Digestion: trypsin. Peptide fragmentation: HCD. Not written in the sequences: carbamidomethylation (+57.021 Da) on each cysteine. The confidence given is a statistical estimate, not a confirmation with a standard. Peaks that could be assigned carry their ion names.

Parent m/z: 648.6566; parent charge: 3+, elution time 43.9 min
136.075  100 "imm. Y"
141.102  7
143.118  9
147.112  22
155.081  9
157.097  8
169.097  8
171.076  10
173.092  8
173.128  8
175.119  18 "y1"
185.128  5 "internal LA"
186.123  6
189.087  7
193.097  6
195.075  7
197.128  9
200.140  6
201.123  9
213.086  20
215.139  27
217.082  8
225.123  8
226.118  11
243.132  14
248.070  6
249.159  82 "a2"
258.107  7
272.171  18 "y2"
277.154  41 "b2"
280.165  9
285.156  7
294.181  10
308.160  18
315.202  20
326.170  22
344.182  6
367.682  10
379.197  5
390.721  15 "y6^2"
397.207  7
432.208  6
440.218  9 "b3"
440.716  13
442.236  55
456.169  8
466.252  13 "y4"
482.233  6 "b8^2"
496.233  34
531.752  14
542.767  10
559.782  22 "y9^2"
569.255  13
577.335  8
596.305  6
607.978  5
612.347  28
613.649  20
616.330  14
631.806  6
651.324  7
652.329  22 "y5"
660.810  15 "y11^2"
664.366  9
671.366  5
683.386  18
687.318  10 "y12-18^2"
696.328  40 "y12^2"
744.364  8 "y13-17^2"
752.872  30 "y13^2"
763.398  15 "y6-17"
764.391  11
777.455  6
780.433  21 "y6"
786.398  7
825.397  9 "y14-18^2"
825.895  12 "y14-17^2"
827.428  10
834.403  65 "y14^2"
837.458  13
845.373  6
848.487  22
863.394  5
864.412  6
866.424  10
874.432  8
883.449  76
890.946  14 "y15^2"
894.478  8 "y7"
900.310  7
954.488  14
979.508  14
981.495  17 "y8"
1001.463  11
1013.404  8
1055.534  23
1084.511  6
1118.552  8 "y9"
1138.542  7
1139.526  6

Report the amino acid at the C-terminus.
Residue: arginine (R).

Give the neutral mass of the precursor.
M = (m/z − 1.00728) × 3 = 1942.948 Da.

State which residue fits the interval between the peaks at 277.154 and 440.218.
gap=163.064; residue=tyrosine (Y); residue mass=163.063

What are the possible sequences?
YLYLASN[Deamidated]HSNKWGHPR
Match confidence: firm

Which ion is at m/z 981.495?
That peak, m/z 981.495, is y8: the last 8 residues (SNKWGHPR), charge 1+.

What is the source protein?
Amine oxidase [copper-containing] 3 (AOC3, Q16853), residues 586 to 601.